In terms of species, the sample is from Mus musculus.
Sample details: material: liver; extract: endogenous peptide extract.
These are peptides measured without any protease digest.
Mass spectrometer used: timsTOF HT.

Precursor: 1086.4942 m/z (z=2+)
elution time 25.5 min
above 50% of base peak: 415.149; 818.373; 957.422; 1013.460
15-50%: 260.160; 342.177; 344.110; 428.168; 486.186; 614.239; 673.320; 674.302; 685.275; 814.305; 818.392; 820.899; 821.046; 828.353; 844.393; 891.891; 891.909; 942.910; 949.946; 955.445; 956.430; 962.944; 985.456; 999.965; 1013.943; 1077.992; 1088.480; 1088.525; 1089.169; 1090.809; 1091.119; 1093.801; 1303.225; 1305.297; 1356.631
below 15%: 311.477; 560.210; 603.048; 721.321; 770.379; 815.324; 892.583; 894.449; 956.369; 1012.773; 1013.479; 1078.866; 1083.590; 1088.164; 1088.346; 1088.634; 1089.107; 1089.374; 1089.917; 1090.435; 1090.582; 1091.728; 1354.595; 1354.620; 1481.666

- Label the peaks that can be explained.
  260.160 -> y2 | 342.177 -> AAQA internal | 344.110 -> b3 | 415.149 -> b4 | 486.186 -> b5 | 614.239 -> b6 | 685.275 -> b7 | 721.321 -> y6 | 814.305 -> b8 | 818.373 -> y7 | 955.445 -> y8 | 1013.460 -> b18^2+ | 1077.992 -> precursor-17^2+ | 1354.595 -> b12

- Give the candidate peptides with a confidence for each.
  [Acetyl]-GEDAAQAEKFQHPNTDMLQ
Certainty: 99%

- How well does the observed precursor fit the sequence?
  The theoretical value, m/z 1086.4867, yields a relative error of +6.9 ppm.

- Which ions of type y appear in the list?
  y2, y6, y7 and y8.

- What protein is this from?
  Caveolae-associated protein 2 (Cavin2, Q63918), residues 2 to 20.

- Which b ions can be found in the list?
  b3, b4, b5, b6, b7, b8, b12 and b18.